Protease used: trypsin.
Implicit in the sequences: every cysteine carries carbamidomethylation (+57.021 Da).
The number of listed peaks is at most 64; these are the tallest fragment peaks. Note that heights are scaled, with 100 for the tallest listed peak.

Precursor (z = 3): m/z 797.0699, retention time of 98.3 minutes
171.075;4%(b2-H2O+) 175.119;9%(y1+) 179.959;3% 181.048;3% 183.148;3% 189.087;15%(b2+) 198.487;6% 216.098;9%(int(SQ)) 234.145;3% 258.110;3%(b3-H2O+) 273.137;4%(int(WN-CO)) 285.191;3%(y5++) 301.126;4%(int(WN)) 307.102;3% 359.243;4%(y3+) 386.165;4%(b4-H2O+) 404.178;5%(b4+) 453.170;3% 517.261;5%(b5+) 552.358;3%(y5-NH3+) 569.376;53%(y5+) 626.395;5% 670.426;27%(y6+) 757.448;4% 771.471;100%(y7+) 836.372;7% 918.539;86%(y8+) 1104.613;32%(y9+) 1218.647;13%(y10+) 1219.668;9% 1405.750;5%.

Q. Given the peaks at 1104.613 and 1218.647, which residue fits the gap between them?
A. For a gap of 114.034, the match is asparagine (N), with residue mass 114.043.

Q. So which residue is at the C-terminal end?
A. R = arginine.

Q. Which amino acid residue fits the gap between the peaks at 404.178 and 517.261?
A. For a gap of 113.083, the match is leucine or isoleucine (L/I), with residue mass 113.084.

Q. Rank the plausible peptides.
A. STSQLGPNEAWNWFTTPILAR [confident, 99%]